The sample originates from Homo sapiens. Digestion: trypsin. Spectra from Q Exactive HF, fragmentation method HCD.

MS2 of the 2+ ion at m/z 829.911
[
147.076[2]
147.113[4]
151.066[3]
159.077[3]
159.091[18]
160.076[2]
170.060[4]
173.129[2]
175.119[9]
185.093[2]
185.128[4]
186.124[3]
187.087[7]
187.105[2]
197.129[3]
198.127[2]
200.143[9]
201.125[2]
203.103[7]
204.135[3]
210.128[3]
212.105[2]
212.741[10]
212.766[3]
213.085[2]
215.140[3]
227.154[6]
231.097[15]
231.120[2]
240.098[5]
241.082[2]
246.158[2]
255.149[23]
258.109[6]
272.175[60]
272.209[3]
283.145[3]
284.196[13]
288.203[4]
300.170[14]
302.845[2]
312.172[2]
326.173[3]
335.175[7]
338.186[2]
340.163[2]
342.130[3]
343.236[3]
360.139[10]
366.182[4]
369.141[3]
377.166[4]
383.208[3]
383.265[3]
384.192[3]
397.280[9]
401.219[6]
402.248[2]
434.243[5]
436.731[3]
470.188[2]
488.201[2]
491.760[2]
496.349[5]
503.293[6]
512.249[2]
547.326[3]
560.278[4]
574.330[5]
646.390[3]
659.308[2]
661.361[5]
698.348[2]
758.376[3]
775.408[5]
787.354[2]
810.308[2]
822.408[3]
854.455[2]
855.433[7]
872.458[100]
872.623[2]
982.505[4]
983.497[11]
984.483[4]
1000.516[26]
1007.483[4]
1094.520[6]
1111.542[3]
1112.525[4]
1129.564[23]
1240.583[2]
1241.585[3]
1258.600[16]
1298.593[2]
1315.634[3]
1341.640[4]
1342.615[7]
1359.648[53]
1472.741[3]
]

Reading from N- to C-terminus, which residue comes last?
Arginine, written R.

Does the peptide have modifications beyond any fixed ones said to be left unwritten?
None.

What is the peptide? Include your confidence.
WITEEQPNSATNLR (confidence 0.99)

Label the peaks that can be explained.
175.12 (y1), 288.20 (y2), 402.25 (y3), 503.29 (y4), 574.33 (y5), 661.36 (y6), 775.41 (y7), 872.46 (y8), 436.73 (y8 2+), 1000.52 (y9), 1129.56 (y10), 1258.60 (y11), 1359.65 (y12), 1472.74 (y13), 300.17 (b2), 401.22 (b3), 659.31 (b5), 787.35 (b6), 758.38 (y7-NH3), 854.46 (y8-H2O), 855.43 (y8-NH3), 982.51 (y9-H2O), 983.50 (y9-NH3), 491.76 (y9-H2O 2+), 1111.54 (y10-H2O), 1112.53 (y10-NH3), 1240.58 (y11-H2O), 1241.59 (y11-NH3), 1341.64 (y12-H2O), 1342.62 (y12-NH3), 383.21 (b3-H2O), 512.25 (b4-H2O), 272.18 (a2), 159.08 (int. SA), 197.13 (int. IT-H2O), 203.10 (int. TE-CO), 212.11 (int. PN), 213.09 (int. TE-H2O), 215.14 (int. IT), 231.10 (int. TE), 240.10 (int. EQ-H2O), 258.11 (int. EQ), 340.16 (int. QPN), 342.13 (int. TEE-H2O), 360.14 (int. TEE), 488.20 (int. TEEQ), 159.09 (imm(W))

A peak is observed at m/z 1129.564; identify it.
You are looking at y10 at m/z 1129.564, which corresponds to the last 10 residues (EQPNSATNLR), charge 1+.

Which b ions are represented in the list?
b2, b3, b5 and b6.

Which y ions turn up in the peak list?
y1, y2, y3, y4, y5, y6, y7, y8, y9, y10, y11, y12 and y13.